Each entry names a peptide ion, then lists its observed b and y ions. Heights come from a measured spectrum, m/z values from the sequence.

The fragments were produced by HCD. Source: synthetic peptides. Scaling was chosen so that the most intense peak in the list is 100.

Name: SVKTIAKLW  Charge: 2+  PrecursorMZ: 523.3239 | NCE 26
187.108 15 b2
205.097 32 y1
315.203 7 b3
318.181 24 y2
364.737 2 b7++
416.250 11 b4
421.279 31 b8++
430.274 100 y7++
446.276 8 y3
479.808 5 y8++
517.313 17 y4
529.334 9 b5
600.372 9 b6
630.397 17 y5
728.466 17 b7
731.445 46 y6
841.551 30 b8
859.540 27 y7

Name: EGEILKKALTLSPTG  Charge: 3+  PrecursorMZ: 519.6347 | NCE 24
177.087 20 y2
187.071 6 b2
274.140 44 y3
316.114 20 b3
361.172 7 y4
429.198 11 b4
435.258 5 b8++
491.800 3 b9++
542.282 7 b5
598.866 7 b11++
642.382 100 b12++
670.377 3 b6
685.916 2 y13++
690.909 10 b13++
714.427 3 y14++
741.432 43 b14++

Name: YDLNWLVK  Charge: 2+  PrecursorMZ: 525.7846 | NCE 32
147.113 42 y1
246.181 32 y2
279.098 69 b2
359.265 24 y3
386.739 2 y6++
392.182 4 b3
506.225 3 b4
545.345 24 y4
659.388 44 y5
692.304 4 b5
772.472 100 y6
805.388 1 b6
887.499 97 y7

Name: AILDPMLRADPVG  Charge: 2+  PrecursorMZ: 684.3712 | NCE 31
185.128 62 b2
272.160 18 y3
298.213 11 b3
387.187 2 y4
413.239 13 b4
478.255 27 y9++
548.795 1 b10++
597.321 2 b11++
614.326 5 y6
641.333 1 b6
727.410 5 y7
858.450 4 y8
910.518 1 b8
955.503 100 y9
981.555 2 b9
1070.530 33 y10
1096.582 16 b10
1183.614 25 y11
1193.635 1 b11

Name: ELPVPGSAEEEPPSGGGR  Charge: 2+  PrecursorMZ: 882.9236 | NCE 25
243.134 4 b2
340.187 10 b3
439.255 8 b4
627.321 15 y7
663.800 100 y14++
756.363 3 y8
761.860 40 y16++
818.402 1 y17++
885.406 2 y9
1014.449 3 y10
1085.486 3 y11
1138.526 2 b11
1172.518 2 y12
1229.539 2 y13
1326.592 40 y14
1522.713 2 y16

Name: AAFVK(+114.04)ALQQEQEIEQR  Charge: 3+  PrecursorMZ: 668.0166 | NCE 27
143.081 27 b2
175.119 19 y1
290.150 52 b3
303.178 24 y2
389.218 14 b4
432.220 66 y3
530.257 8 y8++
536.301 9 b9++
545.304 66 y4
594.286 17 y9++
631.356 23 b5
650.828 11 y10++
674.347 61 y5
702.393 18 b6
729.373 5 b12++
802.405 74 y6
807.416 100 y12++
815.477 19 b7
856.950 51 y13++
930.484 37 y14++
931.448 56 y7
943.536 18 b8
1059.506 40 y8
1187.565 20 y9
1200.637 8 b10
1300.649 14 y10
1371.686 15 y11

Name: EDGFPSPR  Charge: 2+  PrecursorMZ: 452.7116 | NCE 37
175.119 13 y1
228.632 10 y4++
245.077 5 b2
272.172 15 y2
302.098 5 b3
359.204 13 y3
456.257 100 y4
603.325 3 y5
660.346 14 y6
775.373 3 y7

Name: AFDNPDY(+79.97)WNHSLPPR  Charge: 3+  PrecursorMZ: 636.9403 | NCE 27
175.119 2 y1
219.113 15 b2
272.172 1 y2
334.140 12 b3
353.703 1 y6++
369.224 26 y3
448.183 6 b4
482.309 4 y4
503.764 3 y8++
569.341 6 y5
625.279 10 y9++
682.793 8 y10++
706.399 4 y6
731.319 100 y11++
788.341 25 y12++
820.442 2 y7
845.854 49 y13++
919.388 2 y14++
1006.522 2 y8
1249.551 1 y9

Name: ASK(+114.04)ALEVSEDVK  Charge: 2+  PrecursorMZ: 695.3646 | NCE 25
147.113 12 y1
246.181 23 y2
361.208 7 y3
401.214 37 b3
472.251 28 b4
490.251 6 y4
577.283 40 y5
585.336 25 b5
616.330 70 y10++
659.846 32 y11++
676.351 34 y6
714.378 14 b6
805.394 58 y7
813.446 20 b7
900.479 5 b8
918.478 73 y8
989.515 100 y9
1029.521 5 b9
1144.548 16 b10
1231.653 4 y10
1243.616 9 b11

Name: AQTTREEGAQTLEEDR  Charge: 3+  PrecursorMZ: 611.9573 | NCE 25
175.119 3 y1
200.103 29 b2
290.146 5 y2
301.151 4 b3
331.161 5 y5++
381.685 7 y6++
408.696 4 b7++
419.188 10 y3
437.207 9 b8++
445.714 9 y7++
472.725 10 b9++
481.233 12 y8++
536.755 15 b10++
548.231 49 y4
558.299 1 b5
587.278 23 b11++
643.820 2 b12++
661.315 39 y5
762.363 48 y6
767.361 13 y13++
816.385 6 b7
817.884 100 y14++
873.406 17 b8
890.421 13 y7
944.443 19 b9
1018.480 2 y9
1072.502 6 b10
1173.549 2 b11

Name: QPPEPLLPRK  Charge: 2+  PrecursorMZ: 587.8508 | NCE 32
147.113 11 y1
226.119 4 b2
303.214 1 y2
362.247 27 y6++
400.267 29 y3
475.295 12 y8++
513.351 14 y4
514.798 18 b9++
523.821 10 y9++
626.435 3 y5
723.488 100 y6
852.530 8 y7
949.583 97 y8